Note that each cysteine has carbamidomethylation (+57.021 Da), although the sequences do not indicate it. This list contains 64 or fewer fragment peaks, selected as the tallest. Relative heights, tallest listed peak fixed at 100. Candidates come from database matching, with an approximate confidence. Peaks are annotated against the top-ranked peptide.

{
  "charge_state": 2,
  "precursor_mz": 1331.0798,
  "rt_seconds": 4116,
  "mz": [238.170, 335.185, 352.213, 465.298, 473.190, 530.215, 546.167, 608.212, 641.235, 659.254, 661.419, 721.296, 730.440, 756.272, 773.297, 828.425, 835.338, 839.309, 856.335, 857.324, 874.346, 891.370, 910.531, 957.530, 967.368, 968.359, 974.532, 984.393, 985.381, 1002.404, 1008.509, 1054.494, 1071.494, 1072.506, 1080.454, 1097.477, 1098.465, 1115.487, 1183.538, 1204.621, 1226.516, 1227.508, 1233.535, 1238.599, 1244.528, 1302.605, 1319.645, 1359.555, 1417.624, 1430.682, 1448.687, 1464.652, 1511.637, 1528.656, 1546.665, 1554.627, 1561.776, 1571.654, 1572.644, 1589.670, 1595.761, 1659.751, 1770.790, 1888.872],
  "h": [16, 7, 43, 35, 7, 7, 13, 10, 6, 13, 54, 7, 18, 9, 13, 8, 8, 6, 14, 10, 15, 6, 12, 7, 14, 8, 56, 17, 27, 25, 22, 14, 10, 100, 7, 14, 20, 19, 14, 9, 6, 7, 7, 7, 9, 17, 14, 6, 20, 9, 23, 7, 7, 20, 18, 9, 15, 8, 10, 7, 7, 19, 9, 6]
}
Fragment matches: 1072.51 [y9], 974.53 [y9-98], 661.42 [y6], 352.21 [y3], 465.30 [y4], 985.38 [b9-17], 1002.40 [b9], 1448.69 [y13-98], 1008.51 [y9-64], 1417.62 [y12], 1098.47 [b10-17], 1528.66 [y13-18], 1659.75 [y14], 1115.49 [b10], 730.44 [y7-98], 1546.67 [y13], 1302.61 [y11], 984.39 [b9-18], 238.17 [y2], 874.35 [b8], 1561.78 [y14-98], 1097.48 [b10-18], 1183.54 [y10-18], 1054.49 [y9-18], 1319.65 [y12-98], 856.34 [b8-18], 773.30 [b7], 659.25 [b6], 857.32 [b8-17], 608.21 [internal-PM(ox)S(ph)PV], 1770.79 [y15-17], 1204.62 [y11-98], 1244.53 [b11], 756.27 [b7-17], 828.43 [y7], 473.19 [b4], 1238.60 [y11-64], 1595.76 [y14-64], 335.19 [y3-17], 721.30 [internal-PM(ox)S(ph)PVL], 1227.51 [b11-17], 530.22 [b5], 1359.56 [b12], 1888.87 [y16], 1226.52 [b11-18]
Hits:
1. IDEDGENTQIEDTEPM(ox)S(ph)PVLNSK(+4) [confident, 99%]
Formula: C105H166[2H]4N27O49PS
Calculated monoisotopic mass: 2660.1350 Da
Precursor error: +3.8 ppm
Share of listed intensity explained: 84%
Backbone bonds with an ion: 15 of 22
Measured neutral mass: 2660.145 Da
Stretches of unproven order: I1-D4, T13-E14, P15-M16, P18-V19, S22-K23

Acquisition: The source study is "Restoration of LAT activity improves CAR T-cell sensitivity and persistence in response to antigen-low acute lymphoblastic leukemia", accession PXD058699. Organism(s): Homo sapiens. Conditions of this sample: strain: Jurkat (CD22BBz CAR clone) co-incubated with NALM6; material: cells; time: 15 min co-incubation; extract: phosphopeptides (TiO2 and Fe-NTA enrichment); fraction: high pH fraction 6. For digestion, trypsin was used. Tandem mass spectra were obtained on Q Exactive HF-X by means of HCD fragmentation.